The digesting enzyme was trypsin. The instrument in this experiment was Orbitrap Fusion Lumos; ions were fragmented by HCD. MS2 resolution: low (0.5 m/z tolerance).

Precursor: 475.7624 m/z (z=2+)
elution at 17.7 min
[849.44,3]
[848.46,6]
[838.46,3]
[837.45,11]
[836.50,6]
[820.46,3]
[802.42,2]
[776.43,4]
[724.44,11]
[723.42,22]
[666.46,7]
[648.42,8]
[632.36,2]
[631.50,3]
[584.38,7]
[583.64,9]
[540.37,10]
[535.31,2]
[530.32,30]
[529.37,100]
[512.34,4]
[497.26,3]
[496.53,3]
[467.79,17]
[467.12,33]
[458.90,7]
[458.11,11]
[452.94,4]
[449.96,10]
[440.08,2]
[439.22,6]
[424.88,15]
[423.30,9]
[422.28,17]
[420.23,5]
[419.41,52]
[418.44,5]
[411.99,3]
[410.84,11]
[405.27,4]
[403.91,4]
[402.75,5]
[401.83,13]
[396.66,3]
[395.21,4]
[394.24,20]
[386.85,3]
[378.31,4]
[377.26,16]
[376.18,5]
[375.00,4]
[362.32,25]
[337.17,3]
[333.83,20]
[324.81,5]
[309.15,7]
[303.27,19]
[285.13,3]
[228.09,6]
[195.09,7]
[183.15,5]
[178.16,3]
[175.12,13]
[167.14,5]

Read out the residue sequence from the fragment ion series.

For precursor m/z 475.7624 and charge 2+: neutral mass 949.510 Da.

Starting from water plus a proton (19.018), the y series reads from the C-terminus:
y1 175.12: +156.10 = R
y2 303.27: +128.15 = K/Q
y4 529.37: +226.10 = a gap that may be E + P, or L/I + L/I (this step gives no order)
y5 666.46: +137.09 = H
y6 723.42: +56.96 = G
y7 837.45: +114.03 = N
Subtract the last y ion from the whole peptide (MH+): 113.07 = L/I

Beginning at a proton (1.007), read the b ions from the N-terminus:
b2 228.09: +227.08 = a gap that may be A + R, or K/Q + V, or L/I + N (this step gives no order)
b3 285.13: +57.04 = G
b4 422.28: +137.15 = H
b 776.43: +354.15 = a gap of unknown composition
MH+ minus water minus the last b ion: 156.08 = R

From these steps alone: LNGH{226.10}(K/Q)R. Mass does not tell L from I, so L stands for either.

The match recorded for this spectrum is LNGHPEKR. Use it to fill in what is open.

226.10: PE, 226.095 by calculation
Total: 949.509 Da calculated, 949.510 Da from the precursor.

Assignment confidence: high
Interpreted peaks:
ion	m/z
y(4)	529.37
y(7)^2	419.41
prec-H2O^2	467.12
y(4)+i	530.32
y(6)^2	362.32
y(6)	723.42
y(5)^2	333.83
a(4)	394.24
y(2)	303.27
b(4)	422.28
y(1)	175.12
y(6)+i	724.44
y(7)	837.45
b(6) or y(5)-H2O	648.42
y(5)	666.46
b(2)	228.09
b(4)-NH3	405.27
b(7)	776.43
y(4)-NH3	512.34
y(7)+i	838.46
b(3)	285.13
y(7)-NH3	820.46